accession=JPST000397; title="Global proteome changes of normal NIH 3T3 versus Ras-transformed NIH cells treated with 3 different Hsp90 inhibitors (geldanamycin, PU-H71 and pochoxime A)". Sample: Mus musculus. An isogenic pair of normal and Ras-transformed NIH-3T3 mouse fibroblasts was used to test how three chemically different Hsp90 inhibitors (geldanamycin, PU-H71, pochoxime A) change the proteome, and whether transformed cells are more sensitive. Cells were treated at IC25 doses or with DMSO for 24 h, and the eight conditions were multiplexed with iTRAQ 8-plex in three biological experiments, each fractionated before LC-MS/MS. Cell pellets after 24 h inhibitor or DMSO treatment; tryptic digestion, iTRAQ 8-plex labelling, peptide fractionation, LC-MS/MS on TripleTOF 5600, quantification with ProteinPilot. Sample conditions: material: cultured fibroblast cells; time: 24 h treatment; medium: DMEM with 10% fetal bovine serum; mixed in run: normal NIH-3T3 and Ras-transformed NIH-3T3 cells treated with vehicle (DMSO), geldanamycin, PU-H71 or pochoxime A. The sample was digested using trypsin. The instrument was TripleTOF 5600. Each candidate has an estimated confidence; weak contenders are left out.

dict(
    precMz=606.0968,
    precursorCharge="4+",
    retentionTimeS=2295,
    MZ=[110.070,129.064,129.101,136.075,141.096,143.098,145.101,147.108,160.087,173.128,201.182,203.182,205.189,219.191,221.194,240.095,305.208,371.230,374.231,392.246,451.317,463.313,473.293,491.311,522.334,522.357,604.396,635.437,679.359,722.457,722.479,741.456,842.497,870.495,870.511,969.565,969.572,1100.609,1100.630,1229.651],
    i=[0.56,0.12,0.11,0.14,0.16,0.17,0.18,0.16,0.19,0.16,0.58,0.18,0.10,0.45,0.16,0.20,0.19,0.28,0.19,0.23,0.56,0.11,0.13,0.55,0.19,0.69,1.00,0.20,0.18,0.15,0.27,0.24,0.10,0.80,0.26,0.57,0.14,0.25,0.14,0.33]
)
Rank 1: (itraq8)-SVLHEVMEQQTLSIAK(itraq8) - near certain
Monoisotopic mass: 2420.3559 Da
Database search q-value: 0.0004
Protein match: DNA replication licensing factor MCM4 (Mcm4, P49717)
Protein's organism: Mus musculus
Fragment ions: y1 (451.32), y2 (522.36), y3 (635.44), y4 (722.48), b1 (392.25), b2 (491.31), b3 (604.40), b4 (741.46), b4 2+ (371.23), b5 (870.50), b6 (969.57), b7 (1100.61), b8 (1229.65), b9 2+ (679.36), a2 (463.31), a5 (842.50), immonium H (110.07)